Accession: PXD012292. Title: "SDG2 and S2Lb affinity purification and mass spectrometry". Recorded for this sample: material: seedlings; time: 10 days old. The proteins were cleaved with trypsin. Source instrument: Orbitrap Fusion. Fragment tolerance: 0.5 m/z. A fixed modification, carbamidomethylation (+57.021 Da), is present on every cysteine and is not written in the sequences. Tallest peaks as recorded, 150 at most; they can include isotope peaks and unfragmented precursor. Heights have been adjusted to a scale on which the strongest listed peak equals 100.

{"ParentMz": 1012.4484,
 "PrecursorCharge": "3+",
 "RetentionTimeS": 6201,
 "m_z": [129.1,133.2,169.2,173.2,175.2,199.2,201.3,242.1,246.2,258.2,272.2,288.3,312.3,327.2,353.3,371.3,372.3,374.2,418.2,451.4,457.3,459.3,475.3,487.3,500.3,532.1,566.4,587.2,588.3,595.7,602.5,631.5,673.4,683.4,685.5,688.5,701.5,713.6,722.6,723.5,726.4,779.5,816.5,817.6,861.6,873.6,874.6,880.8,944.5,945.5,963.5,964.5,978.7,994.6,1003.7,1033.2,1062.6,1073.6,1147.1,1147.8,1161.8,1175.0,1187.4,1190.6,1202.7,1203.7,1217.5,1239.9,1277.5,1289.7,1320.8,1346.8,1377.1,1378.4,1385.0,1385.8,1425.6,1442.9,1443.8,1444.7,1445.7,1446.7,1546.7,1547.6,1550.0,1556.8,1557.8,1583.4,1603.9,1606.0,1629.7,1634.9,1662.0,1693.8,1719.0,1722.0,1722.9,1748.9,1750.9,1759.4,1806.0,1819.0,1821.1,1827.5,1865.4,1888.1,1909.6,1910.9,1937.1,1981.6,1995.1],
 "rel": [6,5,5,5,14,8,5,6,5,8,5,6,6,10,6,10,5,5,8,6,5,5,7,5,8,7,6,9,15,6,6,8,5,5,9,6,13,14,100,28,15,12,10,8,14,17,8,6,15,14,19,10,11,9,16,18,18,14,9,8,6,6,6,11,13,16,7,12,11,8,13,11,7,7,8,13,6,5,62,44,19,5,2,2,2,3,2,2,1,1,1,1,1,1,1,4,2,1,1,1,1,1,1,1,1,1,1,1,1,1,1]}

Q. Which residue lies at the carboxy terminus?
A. R (arginine).

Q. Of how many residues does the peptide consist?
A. Number of residues: 25.

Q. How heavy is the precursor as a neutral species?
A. 3034.323 Da, obtained as 3 × (m/z − 1.00728).

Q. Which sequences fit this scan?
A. LTDEEIDFVQECLPGSEEAFCDYLR
Confidence: 99%

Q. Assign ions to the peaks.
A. 175.2 y1, 288.3 y2, 312.3 b3-H2O, 451.4 y3, 459.3 b4, 566.4 y4, 588.3 b5, 673.4 a6, 683.4 b6-H2O, 701.5 b6, 713.6 y12-H2O^2+, 722.6 y12^2+, 726.4 y5, 816.5 b7, 873.6 y6, 874.6 y6 isotope, 944.5 y7, 963.5 b8, 964.5 b8 isotope, 978.7 y16-H2O^2+, 1062.6 b9, 1073.6 y8, 1190.6 b10, 1202.7 y9, 1346.8 y11, 1443.8 y12, 1444.7 y12 isotope, 1556.8 y13, 1557.8 y13 isotope

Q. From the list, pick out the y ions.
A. y1, y2, y3, y4, y5, y6, y7, y8, y9, y11, y12 and y13.

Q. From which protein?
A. Nicotinate phosphoribosyltransferase 2 (NAPRT2, Q84WV8), residues 82 to 106 (not unique: other genes encoding it, 2).

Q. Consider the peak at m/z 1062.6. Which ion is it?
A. m/z 1062.6 = b9; the first 9 residues (LTDEEIDFV), charge 1+.